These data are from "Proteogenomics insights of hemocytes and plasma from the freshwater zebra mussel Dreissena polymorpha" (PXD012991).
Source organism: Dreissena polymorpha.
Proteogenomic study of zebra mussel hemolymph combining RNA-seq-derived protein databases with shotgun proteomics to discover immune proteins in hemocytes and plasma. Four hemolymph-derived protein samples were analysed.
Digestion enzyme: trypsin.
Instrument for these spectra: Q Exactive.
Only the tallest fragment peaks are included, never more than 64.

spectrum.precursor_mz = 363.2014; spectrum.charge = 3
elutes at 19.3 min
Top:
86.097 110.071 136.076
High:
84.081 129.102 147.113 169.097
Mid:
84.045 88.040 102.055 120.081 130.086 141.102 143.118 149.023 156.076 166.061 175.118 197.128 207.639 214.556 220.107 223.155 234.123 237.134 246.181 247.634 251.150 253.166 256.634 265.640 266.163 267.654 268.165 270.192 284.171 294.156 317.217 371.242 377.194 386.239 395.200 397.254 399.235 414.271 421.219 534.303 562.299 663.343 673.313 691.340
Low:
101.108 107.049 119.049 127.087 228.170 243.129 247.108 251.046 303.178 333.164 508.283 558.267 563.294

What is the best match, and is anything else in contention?
LREYELHK
Reliability: 0.99

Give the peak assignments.
84.045 imm(E-H2O) | 84.081 imm(K-NH3) | 86.097 imm(L/I) | 101.108 imm(K) | 102.055 imm(E) | 110.071 imm(H) | 127.087 b2-NH3(2+) | 129.102 y1-H2O | 130.086 y1-NH3 | 136.076 imm(Y) | 147.113 y1 | 223.155 int(LH-CO) | 251.150 int(LH) | 253.166 b2-NH3 | 266.163 y2-H2O | 270.192 b2 | 284.171 y2 | 371.242 a3 | 397.254 y3 | 399.235 b3 | 508.283 y4-H2O | 534.303 a4 | 562.299 b4 | 663.343 a5 | 691.340 b5
Further peaks fit a co-eluting peptide: VHGTYDPAVK/3 at m/z 362.86, with 237.134 b2 | 246.181 y2 | 294.156 b3 | 317.217 y3 | 395.200 b4 | 414.271 y4 | 558.267 b5